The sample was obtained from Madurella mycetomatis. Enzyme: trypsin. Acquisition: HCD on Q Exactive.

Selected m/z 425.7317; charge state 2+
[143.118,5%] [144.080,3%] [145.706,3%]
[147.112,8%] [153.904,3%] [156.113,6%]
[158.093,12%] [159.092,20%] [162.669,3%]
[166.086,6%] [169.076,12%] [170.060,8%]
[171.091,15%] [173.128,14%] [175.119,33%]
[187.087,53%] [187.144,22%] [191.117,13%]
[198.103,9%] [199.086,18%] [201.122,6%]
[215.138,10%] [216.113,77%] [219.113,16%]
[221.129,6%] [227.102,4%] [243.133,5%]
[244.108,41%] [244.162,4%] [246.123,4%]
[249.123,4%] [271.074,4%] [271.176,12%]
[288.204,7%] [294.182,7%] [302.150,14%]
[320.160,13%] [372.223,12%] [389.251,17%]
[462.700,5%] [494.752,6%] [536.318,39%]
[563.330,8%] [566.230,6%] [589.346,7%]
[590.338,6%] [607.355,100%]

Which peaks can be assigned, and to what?
- y1-17, 158.093
- imm W, 159.092
- y1, 175.119
- internal TI-28, 187.144
- internal AF-28, 191.117
- internal TI, 215.138
- a2, 216.113
- internal AF, 219.113
- internal FT-28, 221.129
- b2, 244.108
- internal FT, 249.123
- y2-17, 271.176
- y2, 288.204
- internal AFT-18, 302.150
- internal AFT, 320.160
- y3-17, 372.223
- y3, 389.251
- y4, 536.318
- y5-18, 589.346
- y5, 607.355

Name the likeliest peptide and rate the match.
GWAFTIR
Certainty: 99%
Could also be: none found

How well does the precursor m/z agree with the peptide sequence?
Theory gives m/z 425.7321; the error is then -1.0 ppm.

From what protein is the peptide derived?
Elongation factor 2 (MMYC01_204380, A0A175W8E2), residues 219 to 225.